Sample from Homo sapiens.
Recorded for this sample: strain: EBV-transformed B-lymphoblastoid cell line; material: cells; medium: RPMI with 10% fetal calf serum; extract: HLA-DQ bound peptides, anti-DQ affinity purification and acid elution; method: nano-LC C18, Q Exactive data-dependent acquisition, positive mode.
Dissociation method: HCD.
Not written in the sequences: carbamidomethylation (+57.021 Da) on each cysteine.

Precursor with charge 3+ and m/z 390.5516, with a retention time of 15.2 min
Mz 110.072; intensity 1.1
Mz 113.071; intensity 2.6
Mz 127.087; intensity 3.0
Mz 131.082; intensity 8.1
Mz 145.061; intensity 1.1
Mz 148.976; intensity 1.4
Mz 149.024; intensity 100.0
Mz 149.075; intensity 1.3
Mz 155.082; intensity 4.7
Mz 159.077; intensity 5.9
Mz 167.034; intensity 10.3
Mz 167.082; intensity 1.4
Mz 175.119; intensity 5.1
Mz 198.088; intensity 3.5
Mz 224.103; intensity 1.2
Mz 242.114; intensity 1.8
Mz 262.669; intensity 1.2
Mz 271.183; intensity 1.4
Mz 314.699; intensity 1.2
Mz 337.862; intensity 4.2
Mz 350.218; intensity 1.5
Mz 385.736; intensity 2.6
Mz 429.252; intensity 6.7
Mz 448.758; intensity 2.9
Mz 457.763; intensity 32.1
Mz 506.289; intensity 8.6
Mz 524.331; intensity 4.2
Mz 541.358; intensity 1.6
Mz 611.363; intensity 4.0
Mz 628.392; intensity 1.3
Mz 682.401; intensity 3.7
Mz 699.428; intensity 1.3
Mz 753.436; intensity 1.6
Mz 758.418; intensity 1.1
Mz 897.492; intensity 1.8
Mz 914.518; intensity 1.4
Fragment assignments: 127.09 internal-PG-28; 131.08 a2; 145.06 internal-GS; 155.08 internal-PG; 159.08 b2; 175.12 y1; 224.10 internal-SPG-18; 242.11 internal-SPG; 262.67 y4-17^2; 271.18 y4^2; 314.70 y5^2; 337.86 y10^3; 350.22 y6^2; 385.74 y7^2; 429.25 y8^2; 448.76 y9-18^2; 457.76 y9^2; 506.29 y10^2; 524.33 y4-17; 541.36 y4; 611.36 y5-17; 628.39 y5; 682.40 y6-17; 699.43 y6; 753.44 y7-17; 897.49 y9-17; 914.52 y9
Interpretation: ASPGSAASPRLR (confident, 99%)
Mass error: +1.5 ppm | Cleavages seen: 8 of 11 | Source protein: Tumor necrosis factor ligand superfamily member 9 (TNFSF9, P41273) | Residues: 60-71 | Protein's organism: Homo sapiens | Neutral mass: 1168.633 Da